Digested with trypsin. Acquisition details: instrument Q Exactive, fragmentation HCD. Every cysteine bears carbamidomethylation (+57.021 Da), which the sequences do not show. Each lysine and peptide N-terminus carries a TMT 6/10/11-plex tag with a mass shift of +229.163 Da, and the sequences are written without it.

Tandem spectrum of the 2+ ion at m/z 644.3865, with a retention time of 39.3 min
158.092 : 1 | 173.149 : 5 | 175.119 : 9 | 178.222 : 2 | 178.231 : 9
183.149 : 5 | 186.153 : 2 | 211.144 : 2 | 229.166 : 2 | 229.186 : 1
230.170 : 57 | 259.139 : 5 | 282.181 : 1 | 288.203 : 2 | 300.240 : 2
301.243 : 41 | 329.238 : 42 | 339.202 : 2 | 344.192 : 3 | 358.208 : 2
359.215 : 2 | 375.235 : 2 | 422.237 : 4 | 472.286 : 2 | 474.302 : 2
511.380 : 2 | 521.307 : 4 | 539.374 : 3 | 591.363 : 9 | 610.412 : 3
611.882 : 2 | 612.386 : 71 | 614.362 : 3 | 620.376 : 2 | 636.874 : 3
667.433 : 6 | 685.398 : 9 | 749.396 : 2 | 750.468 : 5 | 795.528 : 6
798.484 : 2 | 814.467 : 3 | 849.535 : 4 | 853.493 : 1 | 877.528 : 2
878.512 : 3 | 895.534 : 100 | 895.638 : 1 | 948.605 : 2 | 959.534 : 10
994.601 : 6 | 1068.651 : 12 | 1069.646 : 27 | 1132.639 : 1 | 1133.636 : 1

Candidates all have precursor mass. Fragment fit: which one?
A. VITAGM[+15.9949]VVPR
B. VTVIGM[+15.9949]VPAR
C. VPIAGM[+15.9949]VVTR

VPIAGM[+15.9949]VVTR, choice C.

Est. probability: 0.99
Annotation: 175.119 [y1], 375.235 [y3], 474.302 [y4], 749.396 [y7], 959.534 [y9], 329.238 [b1], 539.374 [b3], 610.412 [b4], 667.433 [b5], 814.467 [b6], 158.092 [y1-NH3], 259.139 [y2-NH3], 358.208 [y3-NH3], 614.362 [y6-CH4SO], 685.398 [y7-CH4SO], 798.484 [y8-CH4SO], 750.468 [b6-CH4SO], 849.535 [b7-CH4SO], 895.534 [b7-H2O], 948.605 [b8-CH4SO], 994.601 [b8-H2O], 301.243 [a1], 511.380 [a3], 612.386 [parent-CH4SO 2+], 183.149 [internal-PI-CO], 211.144 [internal-PI], 282.181 [internal-PIA], 339.202 [internal-PIAG], 230.170 [tag ion]